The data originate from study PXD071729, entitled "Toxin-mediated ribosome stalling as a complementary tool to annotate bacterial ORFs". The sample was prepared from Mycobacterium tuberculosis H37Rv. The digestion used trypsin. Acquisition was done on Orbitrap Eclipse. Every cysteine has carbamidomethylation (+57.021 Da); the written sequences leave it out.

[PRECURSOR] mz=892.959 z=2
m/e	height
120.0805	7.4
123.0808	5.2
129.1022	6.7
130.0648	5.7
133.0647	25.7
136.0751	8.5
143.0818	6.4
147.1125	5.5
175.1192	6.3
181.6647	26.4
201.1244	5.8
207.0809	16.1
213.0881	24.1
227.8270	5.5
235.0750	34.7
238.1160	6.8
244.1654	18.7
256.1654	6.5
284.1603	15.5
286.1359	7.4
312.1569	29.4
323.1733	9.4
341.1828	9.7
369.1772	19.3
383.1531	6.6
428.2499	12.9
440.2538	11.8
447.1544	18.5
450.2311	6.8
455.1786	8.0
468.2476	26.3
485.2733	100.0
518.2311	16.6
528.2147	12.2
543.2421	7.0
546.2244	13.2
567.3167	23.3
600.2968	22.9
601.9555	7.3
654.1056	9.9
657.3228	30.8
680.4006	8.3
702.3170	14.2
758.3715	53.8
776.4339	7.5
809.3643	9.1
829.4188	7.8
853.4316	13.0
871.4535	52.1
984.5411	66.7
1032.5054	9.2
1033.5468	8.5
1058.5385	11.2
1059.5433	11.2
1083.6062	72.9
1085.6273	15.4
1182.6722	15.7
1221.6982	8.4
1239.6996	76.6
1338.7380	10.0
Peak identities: 147.11 is y(1) +K; 244.17 is y(2) +P; 428.25 is y(4) +PS; 485.27 is y(5) +G; 600.30 is y(6) +N(deam); 657.32 is y(7) +G; 758.37 is y(8) +T; 871.45 is y(9) +L; 984.54 is y(10) +L; 1083.61 is y(11) +V; 1182.67 is y(12) +V; 1239.70 is y(13) +G; 235.08 is b(2) +M(ox)S; 447.15 is b(4) +PD; 546.22 is b(5) +V; 702.32 is b(7) +GV; 129.10 is y(1)-H2O; 468.25 is y(5)-NH3; 853.43 is y(9)-H2O; 1221.70 is y(13)-H2O; 528.21 is b(5)-H2O; 207.08 is a(2); 518.23 is a(5); 213.09 is int. PD; 256.17 is int. VGV; 312.16 is int. PDV; 369.18 is int. PDVG; 567.32 is int. PDVGVV
Putative peptide: M(ox)SPDVGVVLLTGN(deam)GPSPK, 0.99
Modified residues: oxidation on M1 and deamidation on N13 | Elemental formula: C77H129N19O27S | Theoretical neutral mass: 1783.9026 Da | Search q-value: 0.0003 | Stretches of unproven order: M1-S2, P3-D4, P15-S16